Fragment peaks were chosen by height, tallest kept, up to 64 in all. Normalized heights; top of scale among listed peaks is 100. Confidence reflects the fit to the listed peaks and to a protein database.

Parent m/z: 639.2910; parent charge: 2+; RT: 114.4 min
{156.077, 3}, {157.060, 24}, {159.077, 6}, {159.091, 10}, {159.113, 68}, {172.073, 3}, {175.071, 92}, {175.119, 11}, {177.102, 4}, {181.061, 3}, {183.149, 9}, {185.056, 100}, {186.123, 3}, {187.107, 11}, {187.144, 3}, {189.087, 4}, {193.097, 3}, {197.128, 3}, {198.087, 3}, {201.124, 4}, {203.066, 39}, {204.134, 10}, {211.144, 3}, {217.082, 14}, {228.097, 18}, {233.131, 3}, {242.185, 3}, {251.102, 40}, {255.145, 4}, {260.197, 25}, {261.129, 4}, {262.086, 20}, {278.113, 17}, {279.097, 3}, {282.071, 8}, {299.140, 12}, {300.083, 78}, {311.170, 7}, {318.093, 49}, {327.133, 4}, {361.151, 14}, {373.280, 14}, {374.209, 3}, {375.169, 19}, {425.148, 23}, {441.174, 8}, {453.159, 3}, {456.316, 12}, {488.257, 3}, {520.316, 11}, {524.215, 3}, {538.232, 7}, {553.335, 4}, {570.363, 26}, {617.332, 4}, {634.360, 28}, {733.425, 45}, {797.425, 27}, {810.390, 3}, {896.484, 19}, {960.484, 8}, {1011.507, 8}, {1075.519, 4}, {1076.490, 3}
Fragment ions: 260.20 (y2), 373.28 (y3), 520.32 (y4), 634.36 (y5), 797.43 (y6), 960.48 (y7), 1075.52 (y8), 203.07 (b2), 318.09 (b3), 242.19 (y2-H2O), 456.32 (y4-CH4SO), 570.36 (y5-CH4SO), 617.33 (y5-NH3), 733.43 (y6-CH4SO), 896.48 (y7-CH4SO), 185.06 (b2-H2O), 300.08 (b3-H2O), 175.07 (a2), 233.13 (int. M[Oxidation]L-CO), 251.10 (int. DY-CO), 261.13 (int. M[Oxidation]L), 262.09 (int. NM[Oxidation]), 278.11 (int. YN), 279.10 (int. DY), 299.14 (int. YY-CO), 327.13 (int. YY), 374.21 (int. M[Oxidation]LL), 375.17 (int. NM[Oxidation]L), 425.15 (int. YNM[Oxidation]), 441.17 (int. YYN), 488.26 (int. NM[Oxidation]LL), 538.23 (int. YNM[Oxidation]L)
Peptide candidates: {"DSDYYNM[Oxidation]LLK": "confident"}
Mods: oxidation on M7 | Formula: C56H84N12O20S | Bond coverage: 7 of 9 | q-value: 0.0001 | Protein: AP-2 complex subunit beta (Ap2b1, Q9DBG3) | Residues: 273-282 | Precursor neutral mass: 1276.567 Da | Order not shown by the fragments: D1-S2, L9-K10

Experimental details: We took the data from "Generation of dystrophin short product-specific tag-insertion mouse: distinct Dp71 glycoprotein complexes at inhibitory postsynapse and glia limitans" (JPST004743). Species sampled: Mus musculus. Proteolysis was carried out with trypsin. Instrument: Q Exactive (fragmentation by HCD).